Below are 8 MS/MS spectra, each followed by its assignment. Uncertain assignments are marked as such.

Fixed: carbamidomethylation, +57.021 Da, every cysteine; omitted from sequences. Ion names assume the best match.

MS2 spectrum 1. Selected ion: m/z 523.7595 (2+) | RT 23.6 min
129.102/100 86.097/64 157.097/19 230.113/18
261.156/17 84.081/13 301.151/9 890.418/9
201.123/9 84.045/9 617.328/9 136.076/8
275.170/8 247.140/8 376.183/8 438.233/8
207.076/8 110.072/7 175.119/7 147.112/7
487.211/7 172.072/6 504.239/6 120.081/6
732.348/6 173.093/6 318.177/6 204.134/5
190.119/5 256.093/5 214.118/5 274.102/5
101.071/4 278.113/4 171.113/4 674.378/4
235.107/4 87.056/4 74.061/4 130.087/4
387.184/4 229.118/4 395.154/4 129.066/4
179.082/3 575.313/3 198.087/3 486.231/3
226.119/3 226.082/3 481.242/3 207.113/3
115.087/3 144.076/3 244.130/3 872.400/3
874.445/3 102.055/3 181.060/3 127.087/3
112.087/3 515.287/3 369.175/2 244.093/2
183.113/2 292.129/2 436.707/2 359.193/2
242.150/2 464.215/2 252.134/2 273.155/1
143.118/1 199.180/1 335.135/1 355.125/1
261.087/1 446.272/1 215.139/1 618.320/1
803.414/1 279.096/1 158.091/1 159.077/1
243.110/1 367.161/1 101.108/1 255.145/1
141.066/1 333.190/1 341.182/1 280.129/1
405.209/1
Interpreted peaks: 147.112 y1 +K | 261.156 y2 +N | 376.183 y3 +D | 504.239 y4 +Q | 617.328 y5 +I | 732.348 y6 +D | 890.418 y8 +GT | 157.097 b1 +[Carbamyl]-I | 214.118 b2 +G | 130.087 y1-NH3 | 244.130 y2-NH3 | 486.231 y4-H2O | 487.211 y4-NH3 | 872.400 y8-H2O | 436.707 y8-H2O(2+) | 129.102 a1 | 141.066 GT-H2O internal | 159.077 GT internal | 201.123 DI-CO internal | 229.118 DI internal | 242.150 IQ internal | 244.093 QD internal | 256.093 GTD-H2O internal | 274.102 GTD internal | 387.184 GTDI internal | 74.061 imm. T | 84.045 imm. Q-NH3 | 84.081 imm. K-NH3 | 86.097 imm. L/I | 87.056 imm. N | 101.071 imm. Q | 101.108 imm. K
Suggested sequence: [Carbamyl]-IGTDIQDNK
Conf.: 99%
Also possible: n/a

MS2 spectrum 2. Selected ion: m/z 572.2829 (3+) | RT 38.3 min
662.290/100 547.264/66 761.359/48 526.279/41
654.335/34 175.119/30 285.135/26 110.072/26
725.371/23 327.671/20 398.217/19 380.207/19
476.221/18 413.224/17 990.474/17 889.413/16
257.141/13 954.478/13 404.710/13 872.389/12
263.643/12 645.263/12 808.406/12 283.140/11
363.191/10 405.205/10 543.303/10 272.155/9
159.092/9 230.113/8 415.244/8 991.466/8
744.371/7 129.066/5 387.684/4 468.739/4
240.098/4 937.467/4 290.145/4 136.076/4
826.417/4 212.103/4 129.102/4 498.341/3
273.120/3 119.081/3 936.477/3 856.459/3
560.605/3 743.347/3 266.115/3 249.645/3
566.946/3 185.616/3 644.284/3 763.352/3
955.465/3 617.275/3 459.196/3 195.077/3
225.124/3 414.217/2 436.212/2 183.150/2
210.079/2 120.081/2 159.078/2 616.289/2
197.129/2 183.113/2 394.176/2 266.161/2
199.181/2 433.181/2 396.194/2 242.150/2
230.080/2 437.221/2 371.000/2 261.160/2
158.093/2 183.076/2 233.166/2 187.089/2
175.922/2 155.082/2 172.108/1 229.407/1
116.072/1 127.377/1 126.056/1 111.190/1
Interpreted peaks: 175.119 y1 +R | 290.145 y2 +D | 476.221 y3 +W | 547.264 y4 +A | 662.290 y5 +N[Deamidated] | 761.359 y6 +V | 889.413 y7 +Q | 990.474 y8 +T | 285.135 b2 +HF | 398.217 b3 +L | 526.279 b4 +Q | 263.643 b4(2+) | 654.335 b5 +Q | 327.671 b5(2+) | 725.371 b6 +A | 363.191 b6(2+) | 826.417 b7 +T | 954.478 b8 +Q | 158.093 y1-NH3 | 273.120 y2-NH3 | 459.196 y3-NH3 | 644.284 y5-H2O | 645.263 y5-NH3 | 743.347 y6-H2O | 872.389 y7-NH3 | 436.212 y7-H2O(2+) | 380.207 b3-H2O | 808.406 b7-H2O | 404.710 b7-H2O(2+) | 405.205 b7-NH3(2+) | 936.477 b8-H2O | 937.467 b8-NH3 | 468.739 b8-H2O(2+) | 257.141 a2 | 212.103 TQ-H2O internal | 230.113 TQ internal | 233.166 FL-CO internal | 242.150 LQ internal | 261.160 FL internal | 110.072 imm. H | 120.081 imm. F | 159.092 imm. W
Suggested sequence: HFLQQATQVN[Deamidated]AWDR
Conf.: 99%
Also possible: n/a

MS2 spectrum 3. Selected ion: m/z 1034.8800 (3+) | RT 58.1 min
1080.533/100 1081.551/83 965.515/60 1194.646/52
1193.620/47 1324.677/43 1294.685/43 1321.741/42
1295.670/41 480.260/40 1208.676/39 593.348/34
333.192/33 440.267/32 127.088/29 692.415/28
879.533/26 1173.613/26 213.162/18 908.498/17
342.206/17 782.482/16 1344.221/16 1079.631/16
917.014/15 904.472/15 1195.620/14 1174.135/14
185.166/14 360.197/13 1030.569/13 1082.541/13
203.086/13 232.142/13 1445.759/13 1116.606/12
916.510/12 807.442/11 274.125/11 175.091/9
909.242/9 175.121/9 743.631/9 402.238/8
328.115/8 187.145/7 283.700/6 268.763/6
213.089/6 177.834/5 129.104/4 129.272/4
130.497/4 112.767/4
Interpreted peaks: 175.121 y1 +R | 232.142 y2 +G | 333.192 y3 +T | 480.260 y4 +F | 593.348 y5 +L | 692.415 y6 +V | 807.442 y7 +D | 908.498 y8 +T | 965.515 y9 +G | 1080.533 y10 +D | 1193.620 y11 +L | 1294.685 y12 +T | 342.206 IVE internal
Suggested sequence: ALQDLGLRIVEIGDEN[Deamidated]ATLDGTDVLFTGR
Conf.: 40%
Also possible: ALQDLGLRIVEIGDENATLDGTDVLFTGR with an M+1 precursor 25%; ALQ[Deamidated]DLGLRIVEIGDENATLDGTDVLFTGR 20%

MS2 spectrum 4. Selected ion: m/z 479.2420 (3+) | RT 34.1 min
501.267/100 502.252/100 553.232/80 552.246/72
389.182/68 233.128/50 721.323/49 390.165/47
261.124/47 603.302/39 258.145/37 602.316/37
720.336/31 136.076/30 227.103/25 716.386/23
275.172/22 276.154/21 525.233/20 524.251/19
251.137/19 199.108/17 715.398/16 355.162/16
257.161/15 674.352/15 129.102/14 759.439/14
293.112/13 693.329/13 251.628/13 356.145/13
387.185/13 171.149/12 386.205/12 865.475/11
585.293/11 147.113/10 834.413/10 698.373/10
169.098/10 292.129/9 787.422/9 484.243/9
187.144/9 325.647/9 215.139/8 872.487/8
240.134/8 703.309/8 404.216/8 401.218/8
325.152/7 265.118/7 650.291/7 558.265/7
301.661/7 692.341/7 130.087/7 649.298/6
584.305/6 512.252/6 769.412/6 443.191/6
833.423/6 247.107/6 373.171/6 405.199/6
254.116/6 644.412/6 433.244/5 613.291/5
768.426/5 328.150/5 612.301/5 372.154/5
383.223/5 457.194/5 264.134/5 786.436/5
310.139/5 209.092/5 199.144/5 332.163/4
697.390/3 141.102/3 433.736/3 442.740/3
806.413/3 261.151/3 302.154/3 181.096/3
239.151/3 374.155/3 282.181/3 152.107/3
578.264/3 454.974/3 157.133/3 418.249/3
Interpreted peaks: 147.113 y1 +K | 275.172 y2 +Q | 404.216 y3 +E | 501.267 y4 +P | 251.137 y4(2+) | 602.316 y5 +T | 301.661 y5(2+) | 715.398 y6 +L | 786.436 y7 +A | 261.124 b2 +PY | 390.165 b3 +Q[Deamidated] | 553.232 b4 +Y | 721.323 b6 +PA | 129.102 y1-H2O | 130.087 y1-NH3 | 257.161 y2-H2O | 258.145 y2-NH3 | 386.205 y3-H2O | 387.185 y3-NH3 | 484.243 y4-NH3 | 584.305 y5-H2O | 585.293 y5-NH3 | 697.390 y6-H2O | 698.373 y6-NH3 | 768.426 y7-H2O | 769.412 y7-NH3 | 865.475 y8-H2O | 433.244 y8-H2O(2+) | 433.736 y8-NH3(2+) | 372.154 b3-H2O | 703.309 b6-H2O | 233.128 a2 | 525.233 a4 | 693.329 a6 | 141.102 PA-CO internal | 169.098 PA internal | 181.096 TP-H2O internal | 187.144 LT-CO internal | 199.108 TP internal | 209.092 PE-H2O internal | 215.139 LT internal | 227.103 PE internal | 265.118 YQ[Deamidated]-CO internal | 282.181 PAL internal | 293.112 YQ[Deamidated] internal | 310.139 TPE-H2O internal | 328.150 TPE internal | 332.163 YPA internal | 355.162 PEQ internal | 136.076 imm. Y
Suggested sequence: PYQ[Deamidated]YPALTPEQK
Conf.: 95%
Also possible: n/a

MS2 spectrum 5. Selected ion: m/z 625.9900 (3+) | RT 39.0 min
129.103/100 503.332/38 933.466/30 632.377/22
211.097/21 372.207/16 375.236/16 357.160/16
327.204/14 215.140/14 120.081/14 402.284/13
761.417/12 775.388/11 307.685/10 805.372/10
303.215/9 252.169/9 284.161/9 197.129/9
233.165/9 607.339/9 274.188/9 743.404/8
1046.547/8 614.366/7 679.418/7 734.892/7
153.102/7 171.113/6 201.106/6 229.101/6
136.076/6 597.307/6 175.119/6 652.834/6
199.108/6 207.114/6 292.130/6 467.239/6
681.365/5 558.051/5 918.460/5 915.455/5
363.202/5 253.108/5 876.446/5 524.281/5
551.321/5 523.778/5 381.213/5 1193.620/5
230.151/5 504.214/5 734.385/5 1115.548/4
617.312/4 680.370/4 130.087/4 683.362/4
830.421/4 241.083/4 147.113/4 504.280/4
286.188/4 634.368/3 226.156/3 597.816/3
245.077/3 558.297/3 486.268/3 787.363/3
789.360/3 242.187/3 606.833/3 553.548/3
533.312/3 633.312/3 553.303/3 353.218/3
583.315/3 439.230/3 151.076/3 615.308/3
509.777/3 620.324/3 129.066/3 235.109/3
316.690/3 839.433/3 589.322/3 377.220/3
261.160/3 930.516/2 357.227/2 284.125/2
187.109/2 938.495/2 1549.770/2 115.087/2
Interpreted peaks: 147.113 y1 +K | 303.215 y2 +R | 402.284 y3 +V | 503.332 y4 +T | 252.169 y4(2+) | 632.377 y5 +E | 316.690 y5(2+) | 761.417 y6 +E | 381.213 y6(2+) | 876.446 y7 +D | 933.466 y8 +G | 467.239 y8(2+) | 1046.547 y9 +L | 523.778 y9(2+) | 1193.620 y10 +F | 597.307 y10(2+) | 1549.770 y13 +PMQ | 775.388 y13(2+) | 839.433 y14(2+) +K | 199.108 b2 +PT | 327.204 b3 +K | 683.362 b6 +PMQ | 830.421 b7 +F | 1115.548 b10 +LGD | 129.103 y1-H2O | 130.087 y1-NH3 | 286.188 y2-NH3 | 614.366 y5-H2O | 307.685 y5-H2O(2+) | 743.404 y6-H2O | 372.207 y6-H2O(2+) | 915.455 y8-H2O | 652.834 y11-NH3(2+) | 171.113 a2 | 620.324 precursor-NH3(3+) | 201.106 PM-CO internal | 226.156 KP internal | 229.101 PM internal | 230.151 TK internal | 233.165 FL-CO internal | 245.077 DE internal | 261.160 FL internal | 357.160 PMQ internal | 357.227 TVR internal | 486.268 ETVR internal | 617.312 PMQFL internal | 120.081 imm. F | 524.281 y9(2+) 13C
Suggested sequence: PTKPMQFLGDEETVRK
Conf.: 90%
Also possible: n/a

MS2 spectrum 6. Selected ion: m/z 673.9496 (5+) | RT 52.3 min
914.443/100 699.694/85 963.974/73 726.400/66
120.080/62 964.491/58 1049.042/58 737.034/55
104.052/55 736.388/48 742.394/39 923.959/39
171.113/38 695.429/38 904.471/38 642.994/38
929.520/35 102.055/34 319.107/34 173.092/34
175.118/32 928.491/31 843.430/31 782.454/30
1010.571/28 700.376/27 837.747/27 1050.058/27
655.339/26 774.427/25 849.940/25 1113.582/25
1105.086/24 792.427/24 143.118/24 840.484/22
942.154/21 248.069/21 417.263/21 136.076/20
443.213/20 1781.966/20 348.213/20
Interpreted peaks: 175.118 y1 +R | 417.263 y3 +NK | 774.427 y6 +DEI | 792.427 y12(2+) | 849.940 y13(2+) +D | 914.443 y14(2+) +E | 963.974 y15(2+) +V | 642.994 y15(3+) | 1049.042 y17(2+) +GL | 699.694 y17(3+) | 742.394 y18(3+) +Q | 726.400 b6 | 1010.571 b9 +LGN | 655.339 b12-NH3(2+) | 143.118 LG-CO internal | 171.113 LG internal | 443.213 LEAE internal | 102.055 imm. E | 104.052 imm. M | 120.080 imm. F | 136.076 imm. Y
Suggested sequence: [Acetyl]-LKLEAELGNMQGLVEDFKNKYEDEINKR
Conf.: 90%
Also possible: n/a

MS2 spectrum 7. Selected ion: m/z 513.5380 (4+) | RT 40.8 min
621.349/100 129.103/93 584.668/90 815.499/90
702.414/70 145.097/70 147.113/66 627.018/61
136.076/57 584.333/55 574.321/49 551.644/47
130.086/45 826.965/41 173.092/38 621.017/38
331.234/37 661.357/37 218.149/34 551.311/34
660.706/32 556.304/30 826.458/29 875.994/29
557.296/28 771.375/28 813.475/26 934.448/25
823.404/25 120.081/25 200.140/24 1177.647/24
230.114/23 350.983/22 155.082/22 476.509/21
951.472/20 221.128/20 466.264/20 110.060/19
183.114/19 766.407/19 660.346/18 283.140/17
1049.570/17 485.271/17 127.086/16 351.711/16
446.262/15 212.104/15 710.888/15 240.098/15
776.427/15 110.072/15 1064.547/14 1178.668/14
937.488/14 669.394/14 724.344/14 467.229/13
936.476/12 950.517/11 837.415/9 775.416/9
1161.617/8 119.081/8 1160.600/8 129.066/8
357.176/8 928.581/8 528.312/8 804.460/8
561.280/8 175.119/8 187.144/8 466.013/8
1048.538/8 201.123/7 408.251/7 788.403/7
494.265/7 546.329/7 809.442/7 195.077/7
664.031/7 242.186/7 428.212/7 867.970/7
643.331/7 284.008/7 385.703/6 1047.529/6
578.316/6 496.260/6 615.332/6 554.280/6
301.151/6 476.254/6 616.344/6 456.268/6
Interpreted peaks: 147.113 y1 +K | 218.149 y2 +A | 331.234 y3 +L | 446.262 y4 +D | 574.321 y5 +Q | 702.414 y6 +K | 351.711 y6(2+) | 815.499 y7 +L | 408.251 y7(2+) | 928.581 y8 +I | 546.329 y9(2+) +Y | 826.458 y13(2+) | 551.311 y13(3+) | 875.994 y14(2+) +V | 584.333 y14(3+) | 627.018 y15(3+) +Q | 660.706 y16(3+) +T | 173.092 b2 +AT | 301.151 b3 +Q | 129.103 y1-H2O | 130.086 y1-NH3 | 200.140 y2-H2O | 201.123 y2-NH3 | 556.304 y5-H2O | 557.296 y5-NH3 | 155.082 b2-H2O | 283.140 b3-H2O | 145.097 a2 | 212.104 TQ-H2O internal | 230.114 TQ internal | 242.186 LK internal | 357.176 QDL internal | 428.212 QDLA internal | 476.254 TQVF internal | 485.271 LKQD internal | 561.280 FREQ internal | 120.081 imm. F | 136.076 imm. Y | 551.644 y13(3+) 13C | 584.668 y14(3+) 13C | 826.965 y13(2+) 13C
Suggested sequence: ATQVFREQYILKQDLAK
Conf.: 99%
Also possible: n/a

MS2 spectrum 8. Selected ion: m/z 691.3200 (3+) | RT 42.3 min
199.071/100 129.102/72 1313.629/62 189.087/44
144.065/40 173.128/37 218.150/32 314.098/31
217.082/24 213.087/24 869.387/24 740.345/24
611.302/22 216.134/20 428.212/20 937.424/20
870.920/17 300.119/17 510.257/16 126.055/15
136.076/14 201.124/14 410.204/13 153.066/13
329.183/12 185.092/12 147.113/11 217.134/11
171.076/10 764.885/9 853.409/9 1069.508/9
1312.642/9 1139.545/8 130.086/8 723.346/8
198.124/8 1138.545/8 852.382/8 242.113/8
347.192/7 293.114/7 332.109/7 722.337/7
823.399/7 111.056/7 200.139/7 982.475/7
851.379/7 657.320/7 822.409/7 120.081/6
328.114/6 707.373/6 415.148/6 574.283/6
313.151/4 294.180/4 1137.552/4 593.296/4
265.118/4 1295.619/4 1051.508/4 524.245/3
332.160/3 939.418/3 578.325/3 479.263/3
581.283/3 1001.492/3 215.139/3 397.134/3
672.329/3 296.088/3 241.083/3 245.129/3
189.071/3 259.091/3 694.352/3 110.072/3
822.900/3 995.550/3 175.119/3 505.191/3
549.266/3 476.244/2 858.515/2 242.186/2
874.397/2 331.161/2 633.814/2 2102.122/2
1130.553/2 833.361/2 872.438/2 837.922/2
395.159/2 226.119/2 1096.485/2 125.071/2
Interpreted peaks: 147.113 y1 +K | 218.150 y2 +A | 347.192 y3 +E | 510.257 y4 +Y | 611.302 y5 +T | 740.345 y6 +E | 869.387 y7 +Q[Deamidated] | 982.475 y8 +L | 1069.508 y9 +S | 1313.629 y11 +PF | 657.320 y11(2+) | 764.885 y13(2+) +SK | 870.920 y15(2+) +PD | 217.082 b2 +DT | 332.109 b3 +D | 129.102 y1-H2O | 130.086 y1-NH3 | 200.139 y2-H2O | 201.124 y2-NH3 | 329.183 y3-H2O | 593.296 y5-H2O | 722.337 y6-H2O | 851.379 y7-H2O | 1051.508 y9-H2O | 1295.619 y11-H2O | 199.071 b2-H2O | 314.098 b3-H2O | 189.087 a2 | 185.092 DP-CO internal | 198.124 SK-H2O internal | 213.087 DP internal | 216.134 SK internal | 217.134 PF-CO internal | 241.083 Q[Deamidated]E-H2O internal | 245.129 PF internal | 259.091 Q[Deamidated]E internal | 265.118 TY internal | 293.114 YE internal | 300.119 PDS internal | 313.151 DSK-H2O internal | 328.114 DPD internal | 331.161 DSK internal | 332.160 PFS internal | 415.148 DPDS internal | 428.212 PDSK internal | 120.081 imm. F | 136.076 imm. Y
Suggested sequence: DTDPDSKPFSLQ[Deamidated]ETYEAK
Conf.: 99%
Also possible: n/a

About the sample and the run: Biological source: Homo sapiens. Proteolysis was carried out with trypsin. Fragmentation was carried out by HCD.